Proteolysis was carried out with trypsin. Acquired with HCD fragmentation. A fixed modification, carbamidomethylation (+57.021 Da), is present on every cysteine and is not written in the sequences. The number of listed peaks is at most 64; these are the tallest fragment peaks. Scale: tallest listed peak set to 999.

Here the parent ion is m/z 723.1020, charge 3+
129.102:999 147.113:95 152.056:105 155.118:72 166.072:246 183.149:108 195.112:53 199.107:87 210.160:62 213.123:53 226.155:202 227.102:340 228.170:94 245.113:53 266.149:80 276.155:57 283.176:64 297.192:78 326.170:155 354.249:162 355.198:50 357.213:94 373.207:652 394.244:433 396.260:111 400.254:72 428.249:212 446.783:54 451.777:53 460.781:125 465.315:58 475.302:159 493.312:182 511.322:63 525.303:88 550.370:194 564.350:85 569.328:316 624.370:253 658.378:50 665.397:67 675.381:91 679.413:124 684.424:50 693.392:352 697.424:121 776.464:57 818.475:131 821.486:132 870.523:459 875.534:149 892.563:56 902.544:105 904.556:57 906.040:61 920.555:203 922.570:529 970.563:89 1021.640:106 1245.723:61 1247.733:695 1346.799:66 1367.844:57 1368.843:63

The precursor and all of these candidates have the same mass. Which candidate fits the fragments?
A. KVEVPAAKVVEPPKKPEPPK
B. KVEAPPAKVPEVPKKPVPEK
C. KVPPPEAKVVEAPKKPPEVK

Answer: B
Ion types: b and y; matched: 13 for A, 23 for B and 7 for C.

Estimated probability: 99%
Ions assigned:
* 129.10 = y1-H2O
* 147.11 = y1
* 195.11 = PP internal
* 199.11 = PE-CO internal
* 210.16 = b2-H2O
* 226.16 = PK internal
* 227.10 = PE internal
* 228.17 = b2
* 266.15 = APP internal
* 276.16 = y2
* 297.19 = PAK internal
* 326.17 = VPE internal
* 354.25 = PKK internal
* 355.20 = y3-H2O
* 357.21 = b3
* 373.21 = y3
* 394.24 = PPAK internal
* 396.26 = PAKV internal
* 400.25 = a4
* 428.25 = b4
* 451.78 = b9-H2O++
* 460.78 = b9++
* 493.31 = PPAKV internal
* 511.32 = y9++
* 525.30 = b5
* 550.37 = PKKPV internal
* 569.33 = y5
* 624.37 = y11++
* 665.40 = y12-NH3++
* 675.38 = b7-H2O
* 679.41 = y6-H2O
* 693.39 = b7
* 697.42 = y6
* 821.49 = b8
* 870.52 = y16++
* 892.56 = a9
* 902.54 = b9-H2O
* 904.56 = y8-H2O
* 906.04 = y17++
* 920.56 = b9
* 922.57 = y8
* 970.56 = y18++
* 1021.64 = y9
* 1245.72 = b12
* 1247.73 = y11
* 1346.80 = y12